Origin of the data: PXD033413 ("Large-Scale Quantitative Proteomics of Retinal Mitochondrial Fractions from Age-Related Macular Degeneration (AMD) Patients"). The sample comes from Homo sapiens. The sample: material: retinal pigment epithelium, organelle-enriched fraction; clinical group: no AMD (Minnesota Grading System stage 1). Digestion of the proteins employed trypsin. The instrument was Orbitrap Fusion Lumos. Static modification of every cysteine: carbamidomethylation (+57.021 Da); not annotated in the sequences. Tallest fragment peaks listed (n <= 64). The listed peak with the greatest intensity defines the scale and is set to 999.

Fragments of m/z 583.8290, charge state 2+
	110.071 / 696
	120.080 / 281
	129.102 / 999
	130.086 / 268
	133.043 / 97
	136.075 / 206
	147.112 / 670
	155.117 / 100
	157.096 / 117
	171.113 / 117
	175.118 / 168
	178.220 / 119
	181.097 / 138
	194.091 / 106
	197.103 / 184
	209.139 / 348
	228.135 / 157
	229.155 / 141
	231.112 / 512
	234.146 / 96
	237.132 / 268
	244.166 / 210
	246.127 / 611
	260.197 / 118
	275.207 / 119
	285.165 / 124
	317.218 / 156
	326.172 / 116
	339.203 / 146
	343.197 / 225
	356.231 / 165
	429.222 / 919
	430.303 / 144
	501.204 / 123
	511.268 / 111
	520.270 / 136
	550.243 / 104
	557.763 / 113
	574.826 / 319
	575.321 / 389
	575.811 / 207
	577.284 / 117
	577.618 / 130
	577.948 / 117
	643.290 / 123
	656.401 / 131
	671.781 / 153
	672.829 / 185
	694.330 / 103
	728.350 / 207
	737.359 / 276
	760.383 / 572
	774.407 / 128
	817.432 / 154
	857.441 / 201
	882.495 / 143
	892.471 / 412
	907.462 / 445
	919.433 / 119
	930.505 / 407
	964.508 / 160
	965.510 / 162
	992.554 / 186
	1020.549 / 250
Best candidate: QRPEPELGLK [0.99]
PTMs: none
Monoisotopic mass: 1165.6455 Da
Precursor error: -1.8 ppm
Cleavages seen: 6 of 9
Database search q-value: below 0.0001
Protein: Solute carrier family 38 member 10 (SLC38A10, Q9HBR0)
Precursor neutral mass: 1165.643 Da
Residues the ladder does not order: Q1-R2, P3-E4, P5-E6
Interpreted peaks: 129.102 is y1-H2O, 130.086 is y1-NH3, 147.112 is y1, 260.197 is y2, 285.165 is b2, 317.218 is y3, 430.303 is y4, 511.268 is b4, 574.826 is p-H2O^2+, 575.321 is p-NH3^2+, 656.401 is y6, 737.359 is b6, 882.495 is y8, 907.462 is b8, 992.554 is a9, 1020.549 is b9